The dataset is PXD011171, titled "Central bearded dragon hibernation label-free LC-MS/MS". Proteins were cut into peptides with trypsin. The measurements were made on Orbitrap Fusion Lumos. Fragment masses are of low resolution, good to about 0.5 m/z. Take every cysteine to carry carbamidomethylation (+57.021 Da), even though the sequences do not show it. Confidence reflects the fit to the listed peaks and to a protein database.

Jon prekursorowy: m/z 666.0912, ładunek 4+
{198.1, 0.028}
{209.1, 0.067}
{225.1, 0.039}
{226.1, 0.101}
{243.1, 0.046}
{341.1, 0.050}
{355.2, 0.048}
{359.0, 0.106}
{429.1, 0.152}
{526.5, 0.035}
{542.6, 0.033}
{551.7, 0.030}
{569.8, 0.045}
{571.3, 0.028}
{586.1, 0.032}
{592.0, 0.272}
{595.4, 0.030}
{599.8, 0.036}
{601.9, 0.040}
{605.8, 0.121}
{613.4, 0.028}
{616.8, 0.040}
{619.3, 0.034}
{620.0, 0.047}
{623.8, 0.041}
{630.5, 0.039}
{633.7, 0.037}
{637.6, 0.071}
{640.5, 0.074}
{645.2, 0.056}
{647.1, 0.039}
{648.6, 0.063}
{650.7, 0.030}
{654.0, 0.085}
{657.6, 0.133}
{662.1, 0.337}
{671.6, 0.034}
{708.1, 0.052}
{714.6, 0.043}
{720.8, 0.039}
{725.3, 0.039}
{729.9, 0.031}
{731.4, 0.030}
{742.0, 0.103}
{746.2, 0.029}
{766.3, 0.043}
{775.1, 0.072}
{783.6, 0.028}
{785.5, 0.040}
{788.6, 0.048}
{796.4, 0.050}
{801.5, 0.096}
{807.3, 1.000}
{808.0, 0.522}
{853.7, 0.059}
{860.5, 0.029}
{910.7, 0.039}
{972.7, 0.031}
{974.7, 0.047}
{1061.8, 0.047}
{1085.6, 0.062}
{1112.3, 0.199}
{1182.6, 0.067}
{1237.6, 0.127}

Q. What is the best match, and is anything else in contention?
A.
  NKPVTSSKLHEEEPPQNMRPQSK (99%)

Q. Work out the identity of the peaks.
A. {"860.5": "y7", "1085.6": "y9", "1182.6": "y10", "592.0": "y10++", "720.8": "y12++", "785.5": "y13++", "910.7": "y15++", "974.7": "y16++", "1061.8": "y18++", "1112.3": "y19++", "742.0": "y19+++", "807.3": "y21+++", "243.1": "b2", "225.1": "b2-H2O", "226.1": "b2-NH3", "801.5": "y21-H2O+++ or y21-NH3+++"}

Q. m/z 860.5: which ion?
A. m/z 860.5 corresponds to y7, i.e. the last 7 residues (NMRPQSK), charge 1+.

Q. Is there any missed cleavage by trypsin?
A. 1, namely after K8.

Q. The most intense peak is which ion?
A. Assignment for m/z 807.3: y21+++, i.e. the last 21 residues (PVTSSKLHEEEPPQNMRPQSK), charge 3+.